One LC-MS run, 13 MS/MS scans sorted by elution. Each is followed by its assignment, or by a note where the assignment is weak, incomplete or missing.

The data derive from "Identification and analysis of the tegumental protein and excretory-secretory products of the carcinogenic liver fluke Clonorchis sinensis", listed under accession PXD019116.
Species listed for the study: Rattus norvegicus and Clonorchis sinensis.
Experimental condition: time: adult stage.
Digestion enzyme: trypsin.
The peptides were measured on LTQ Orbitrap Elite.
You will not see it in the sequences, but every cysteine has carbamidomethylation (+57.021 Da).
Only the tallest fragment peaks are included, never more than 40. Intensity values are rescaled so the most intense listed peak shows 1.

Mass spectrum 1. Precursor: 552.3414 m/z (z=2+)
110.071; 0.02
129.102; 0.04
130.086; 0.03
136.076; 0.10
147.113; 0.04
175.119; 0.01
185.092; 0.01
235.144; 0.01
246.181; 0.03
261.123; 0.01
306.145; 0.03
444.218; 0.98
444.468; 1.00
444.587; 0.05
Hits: {"TTLVEAITKK": "60%", "anything else": "40%"}
Peaks accounted for:
129.102 → y1-H2O
147.113 → y1
130.086 → y1-NH3
185.092 → b2-H2O

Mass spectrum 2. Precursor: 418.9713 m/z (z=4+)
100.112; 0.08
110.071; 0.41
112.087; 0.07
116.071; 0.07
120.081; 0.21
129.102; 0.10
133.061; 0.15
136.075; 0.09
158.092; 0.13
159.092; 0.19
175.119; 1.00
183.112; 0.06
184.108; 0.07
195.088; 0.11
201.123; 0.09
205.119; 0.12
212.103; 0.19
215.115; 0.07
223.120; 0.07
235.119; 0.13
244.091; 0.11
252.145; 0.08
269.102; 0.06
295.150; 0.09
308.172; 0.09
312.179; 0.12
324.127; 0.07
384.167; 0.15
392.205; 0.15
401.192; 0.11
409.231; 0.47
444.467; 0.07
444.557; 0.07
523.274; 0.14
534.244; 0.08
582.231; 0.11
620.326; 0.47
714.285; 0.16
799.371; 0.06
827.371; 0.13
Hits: {"LDQFEHGLIPNPHR": "90%"}
Peaks accounted for:
175.119 → y1
409.231 → y3
620.326 → y5
110.071 → imm. H
120.081 → imm. F
212.103 → internal PN
392.205 → y3-NH3
523.274 → y4
235.119 → internal PH
158.092 → y1-NH3
827.371 → b7
312.179 → y2
205.119 → y3++
195.088 → internal HG
244.091 → internal DQ
295.150 → y2-NH3
201.123 → a2
308.172 → internal HGL
184.108 → internal PN-CO
324.127 → internal EHG
112.087 → imm. R-NH3
799.371 → a7

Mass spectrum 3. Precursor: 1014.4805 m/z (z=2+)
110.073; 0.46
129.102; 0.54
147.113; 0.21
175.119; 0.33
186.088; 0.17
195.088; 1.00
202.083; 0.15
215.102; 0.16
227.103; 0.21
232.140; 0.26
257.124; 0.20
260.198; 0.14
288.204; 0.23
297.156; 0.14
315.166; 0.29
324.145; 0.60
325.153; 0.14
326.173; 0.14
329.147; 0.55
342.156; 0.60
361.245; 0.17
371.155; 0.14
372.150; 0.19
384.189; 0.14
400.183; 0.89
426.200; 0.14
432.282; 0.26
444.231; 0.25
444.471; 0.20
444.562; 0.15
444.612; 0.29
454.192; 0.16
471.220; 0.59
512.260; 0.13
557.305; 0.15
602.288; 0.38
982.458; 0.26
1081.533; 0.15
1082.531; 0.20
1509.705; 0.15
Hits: {"HGFLGPGTDVPAPDM[+15.9949]GTGER at M+1": "45%", "HGFLGP[+15.9949]GTDVPAPDMGTGER at M+1": "10%", "anything else": "45%"}
Peaks accounted for for the leading candidate:
195.088 → b2
324.145 → b3-H2O
342.156 → b3
110.073 → imm. H
602.288 → y6-CH4SO
175.119 → y1
982.458 → y10-CH4SO
1082.531 → y11-CH4SO 13C
1081.533 → y11-CH4SO
371.155 → internal PGTD
512.260 → b5

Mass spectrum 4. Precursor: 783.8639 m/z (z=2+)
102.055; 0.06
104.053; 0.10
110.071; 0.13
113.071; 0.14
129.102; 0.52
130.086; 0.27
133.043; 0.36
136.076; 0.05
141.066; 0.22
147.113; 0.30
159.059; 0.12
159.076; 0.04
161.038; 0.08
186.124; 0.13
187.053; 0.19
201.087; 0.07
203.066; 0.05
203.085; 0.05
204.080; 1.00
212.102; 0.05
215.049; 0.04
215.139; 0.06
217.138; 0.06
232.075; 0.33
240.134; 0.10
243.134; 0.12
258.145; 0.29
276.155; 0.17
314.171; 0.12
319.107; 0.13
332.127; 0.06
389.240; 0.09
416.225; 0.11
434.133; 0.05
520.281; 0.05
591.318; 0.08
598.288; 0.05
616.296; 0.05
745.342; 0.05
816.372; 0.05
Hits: {"CASDDGKLEAMLEK": "99%"}
Peaks accounted for:
204.080 → a2
129.102 → y1-H2O
133.043 → a1
232.075 → b2
147.113 → y1
258.145 → y2-H2O
130.086 → y1-NH3
141.066 → internal AS-H2O
276.155 → y2
186.124 → internal GK
319.107 → b3
314.171 → internal LEA
243.134 → internal LE
104.053 → imm. M
389.240 → y3
591.318 → y5
201.087 → internal EA
332.127 → internal EAM
102.055 → imm. E
215.139 → internal LE-CO
203.085 → internal AM
616.296 → y11-NH3++
203.066 → internal SD
434.133 → b4
520.281 → y4
159.076 → internal AS

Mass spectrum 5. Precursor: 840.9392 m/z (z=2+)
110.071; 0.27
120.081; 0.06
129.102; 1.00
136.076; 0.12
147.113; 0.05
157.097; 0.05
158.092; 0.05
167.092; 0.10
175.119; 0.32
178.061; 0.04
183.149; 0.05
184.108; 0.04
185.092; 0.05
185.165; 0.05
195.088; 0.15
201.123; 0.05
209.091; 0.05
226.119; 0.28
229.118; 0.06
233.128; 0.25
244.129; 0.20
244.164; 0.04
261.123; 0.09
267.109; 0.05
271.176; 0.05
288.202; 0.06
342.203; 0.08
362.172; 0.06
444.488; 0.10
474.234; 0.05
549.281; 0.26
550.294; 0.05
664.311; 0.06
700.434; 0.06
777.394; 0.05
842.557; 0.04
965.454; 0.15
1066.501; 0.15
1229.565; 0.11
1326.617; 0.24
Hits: {"LVGHESDQDGLELLR": "60%", "anything else": "40%"}
Peaks accounted for:
175.119 → y1
110.071 → imm. H
700.434 → y6
288.202 → y2
271.176 → y2-NH3
158.092 → y1-NH3
185.165 → a2

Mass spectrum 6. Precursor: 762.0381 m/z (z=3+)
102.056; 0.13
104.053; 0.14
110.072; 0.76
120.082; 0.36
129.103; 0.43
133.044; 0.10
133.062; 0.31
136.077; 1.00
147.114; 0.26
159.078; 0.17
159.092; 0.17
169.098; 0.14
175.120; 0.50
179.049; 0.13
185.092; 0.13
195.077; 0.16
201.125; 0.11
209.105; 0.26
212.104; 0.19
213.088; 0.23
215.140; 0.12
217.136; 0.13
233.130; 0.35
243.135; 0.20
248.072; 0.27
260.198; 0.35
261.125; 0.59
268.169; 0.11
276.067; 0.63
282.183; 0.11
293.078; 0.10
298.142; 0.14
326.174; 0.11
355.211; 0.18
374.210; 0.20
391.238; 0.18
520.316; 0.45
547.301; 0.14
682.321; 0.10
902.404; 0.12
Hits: unassigned

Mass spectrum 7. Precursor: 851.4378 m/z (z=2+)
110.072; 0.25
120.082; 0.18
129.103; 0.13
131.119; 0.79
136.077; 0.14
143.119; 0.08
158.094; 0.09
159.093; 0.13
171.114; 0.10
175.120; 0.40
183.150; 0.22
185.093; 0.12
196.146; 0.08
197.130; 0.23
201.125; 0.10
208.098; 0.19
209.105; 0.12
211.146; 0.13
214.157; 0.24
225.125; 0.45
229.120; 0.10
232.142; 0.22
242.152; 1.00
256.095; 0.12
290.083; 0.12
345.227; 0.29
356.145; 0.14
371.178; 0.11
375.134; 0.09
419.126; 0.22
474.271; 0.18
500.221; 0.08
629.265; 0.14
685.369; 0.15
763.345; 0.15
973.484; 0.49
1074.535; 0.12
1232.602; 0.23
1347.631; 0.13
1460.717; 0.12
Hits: {"LQLDGTTPICEEIGR": "99%"}
Peaks accounted for:
242.152 → b2
973.484 → y8
225.125 → b2-NH3
175.120 → y1
345.227 → y3
214.157 → a2
1232.602 → y11
183.150 → internal PI-CO
419.126 → internal CEE
232.142 → y2
474.271 → y4
763.345 → y6
629.265 → internal PICEE
1347.631 → y12
211.146 → internal PI
1460.717 → y13
290.083 → internal CE
1074.535 → y9
371.178 → internal PIC
201.125 → internal LD-CO
171.114 → internal IG
229.120 → internal LD
158.094 → y1-NH3
143.119 → internal IG-CO
500.221 → internal PICE

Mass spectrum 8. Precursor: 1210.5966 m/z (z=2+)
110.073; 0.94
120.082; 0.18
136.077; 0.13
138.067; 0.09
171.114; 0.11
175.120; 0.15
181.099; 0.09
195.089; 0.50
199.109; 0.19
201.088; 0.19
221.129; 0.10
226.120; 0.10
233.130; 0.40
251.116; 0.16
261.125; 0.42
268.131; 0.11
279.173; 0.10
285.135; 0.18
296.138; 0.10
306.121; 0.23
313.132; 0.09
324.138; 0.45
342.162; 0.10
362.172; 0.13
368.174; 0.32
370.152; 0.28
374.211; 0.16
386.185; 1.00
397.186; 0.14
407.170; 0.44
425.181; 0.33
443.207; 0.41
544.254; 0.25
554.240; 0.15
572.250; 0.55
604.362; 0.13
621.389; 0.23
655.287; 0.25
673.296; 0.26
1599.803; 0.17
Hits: {"AEFPTSTSPYACCGLGVPLHVR at M+1": "40%", "anything else": "60%"}
Peaks accounted for:
110.073 → imm. H
621.389 → y5
201.088 → b2
120.082 → imm. F
175.120 → y1
136.077 → imm. Y
604.362 → y5-NH3

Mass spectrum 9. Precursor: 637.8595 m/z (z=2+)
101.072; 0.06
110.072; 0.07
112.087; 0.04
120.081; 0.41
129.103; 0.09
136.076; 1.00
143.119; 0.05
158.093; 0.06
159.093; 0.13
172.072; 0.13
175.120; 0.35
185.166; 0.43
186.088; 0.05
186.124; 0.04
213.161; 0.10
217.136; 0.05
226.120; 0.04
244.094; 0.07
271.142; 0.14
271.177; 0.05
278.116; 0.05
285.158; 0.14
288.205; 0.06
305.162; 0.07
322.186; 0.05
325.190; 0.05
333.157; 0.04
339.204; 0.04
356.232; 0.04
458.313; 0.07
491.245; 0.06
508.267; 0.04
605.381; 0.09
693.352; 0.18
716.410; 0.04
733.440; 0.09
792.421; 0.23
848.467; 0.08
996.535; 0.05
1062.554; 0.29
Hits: {"VIGNVVGQWFR": "99%"}
Peaks accounted for:
185.166 → a2
120.081 → imm. F
175.120 → y1
1062.554 → y9
792.421 → y6
693.352 → y5
285.158 → internal IGN
271.142 → internal GNV
159.093 → imm. W
172.072 → internal GN
213.161 → b2
305.162 → y2-NH3
101.072 → imm. Q
158.093 → y1-NH3
491.245 → y3-NH3
322.186 → y2
186.088 → internal GQ
508.267 → y3
112.087 → imm. R-NH3

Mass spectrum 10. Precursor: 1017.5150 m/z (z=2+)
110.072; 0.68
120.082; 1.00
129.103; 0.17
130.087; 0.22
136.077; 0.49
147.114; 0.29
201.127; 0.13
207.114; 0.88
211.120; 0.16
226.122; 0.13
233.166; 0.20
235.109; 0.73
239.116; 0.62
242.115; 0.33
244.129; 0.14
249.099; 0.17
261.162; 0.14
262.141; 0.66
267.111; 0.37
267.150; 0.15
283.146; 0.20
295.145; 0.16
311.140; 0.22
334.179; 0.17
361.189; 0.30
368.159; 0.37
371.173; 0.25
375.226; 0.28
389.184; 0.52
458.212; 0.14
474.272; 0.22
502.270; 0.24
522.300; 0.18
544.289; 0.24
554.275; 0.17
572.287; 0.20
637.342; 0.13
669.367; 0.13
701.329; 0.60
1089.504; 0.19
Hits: {"SFVTHEPGSFIYFFLDK": "99%"}
Peaks accounted for:
120.082 → imm. F
207.114 → a2
235.109 → b2
110.072 → imm. H
262.141 → y2
239.116 → internal TH
701.329 → b6
389.184 → internal PGSF
136.077 → imm. Y
368.159 → internal THE
267.111 → internal HE
242.115 → internal PGS
147.114 → y1
375.226 → y3
544.289 → a5
502.270 → internal PGSFI
130.087 → y1-NH3
311.140 → internal YF
233.166 → internal FI-CO
283.146 → internal YF-CO
572.287 → b5
1089.504 → b10
522.300 → y4
554.275 → b5-H2O
129.103 → y1-H2O
334.179 → b3
249.099 → internal HE-H2O
295.145 → internal FF
211.120 → internal TH-CO
267.150 → internal FF-CO
244.129 → y2-H2O
458.212 → internal YFF
261.162 → internal FI
669.367 → y5

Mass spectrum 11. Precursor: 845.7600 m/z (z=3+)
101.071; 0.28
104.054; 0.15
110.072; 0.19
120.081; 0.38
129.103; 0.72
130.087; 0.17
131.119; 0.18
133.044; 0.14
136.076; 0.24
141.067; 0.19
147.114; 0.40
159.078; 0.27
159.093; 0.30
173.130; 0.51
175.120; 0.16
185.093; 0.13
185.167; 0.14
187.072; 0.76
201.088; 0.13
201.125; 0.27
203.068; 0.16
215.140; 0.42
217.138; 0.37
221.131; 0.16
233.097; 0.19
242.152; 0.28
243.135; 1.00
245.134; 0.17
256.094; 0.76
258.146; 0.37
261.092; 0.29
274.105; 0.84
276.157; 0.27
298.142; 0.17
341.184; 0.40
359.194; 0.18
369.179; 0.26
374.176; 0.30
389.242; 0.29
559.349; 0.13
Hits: {"ADSILEMLQCASDDGKLEAVLEK": "90%"}
Peaks accounted for:
274.105 → b3
256.094 → b3-H2O
187.072 → b2
129.103 → y1-H2O
147.114 → y1
258.146 → y2-H2O
374.176 → internal LEM
389.242 → y3
101.071 → imm. Q
276.157 → y2
159.078 → a2
369.179 → b4-H2O
130.087 → y1-NH3
104.054 → imm. M
133.044 → imm. C(cam)
559.349 → y5

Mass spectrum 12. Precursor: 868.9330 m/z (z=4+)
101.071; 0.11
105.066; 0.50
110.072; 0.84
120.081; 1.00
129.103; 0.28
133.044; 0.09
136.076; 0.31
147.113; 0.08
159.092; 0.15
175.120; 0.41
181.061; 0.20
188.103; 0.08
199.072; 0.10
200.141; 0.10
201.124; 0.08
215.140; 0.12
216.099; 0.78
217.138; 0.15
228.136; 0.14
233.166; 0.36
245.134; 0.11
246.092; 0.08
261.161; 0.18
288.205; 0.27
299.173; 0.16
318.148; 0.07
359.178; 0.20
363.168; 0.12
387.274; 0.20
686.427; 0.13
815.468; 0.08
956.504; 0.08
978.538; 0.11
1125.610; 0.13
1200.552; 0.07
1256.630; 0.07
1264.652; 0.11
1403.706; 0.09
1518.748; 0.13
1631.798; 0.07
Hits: {"SQFLGNNSYLHGSTPTHLDFMFYEALDVIR": "90%"}
Peaks accounted for:
120.081 → imm. F
110.072 → imm. H
216.099 → b2
175.120 → y1
233.166 → internal FL-CO
136.076 → imm. Y
288.205 → y2
387.274 → y3
261.161 → internal FL
1125.610 → y9
686.427 → y6
1518.748 → y12
363.168 → b3
978.538 → y8
101.071 → imm. Q
199.072 → b2-NH3
1403.706 → y11
188.103 → a2
815.468 → y7
1256.630 → y10
1631.798 → y13

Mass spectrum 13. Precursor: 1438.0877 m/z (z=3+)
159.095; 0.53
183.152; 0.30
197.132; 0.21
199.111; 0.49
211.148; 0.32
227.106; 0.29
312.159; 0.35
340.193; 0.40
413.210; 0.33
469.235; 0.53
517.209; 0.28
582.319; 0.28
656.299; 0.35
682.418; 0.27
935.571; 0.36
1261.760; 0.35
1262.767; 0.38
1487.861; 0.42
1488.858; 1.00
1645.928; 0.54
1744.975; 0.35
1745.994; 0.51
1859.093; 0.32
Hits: {"TPVN[+0.9840]SSSPVWSWNEWDPLEEIIVGTPEGAVVPRPLPEVK": "35%", "TPVNSSSPVWSWNEWDPLEEIIVGTPEGAVVPRPLPEVK at M+1": "20%", "anything else": "45%"}
Peaks accounted for for the leading candidate:
1645.928 → y16
199.111 → b2
1487.861 → y14
1262.767 → y12 13C
935.571 → y8
1744.975 → y17
656.299 → b7-H2O
1261.760 → y12
413.210 → b4
517.209 → internal SWNE
582.319 → internal PLEEI
682.418 → y6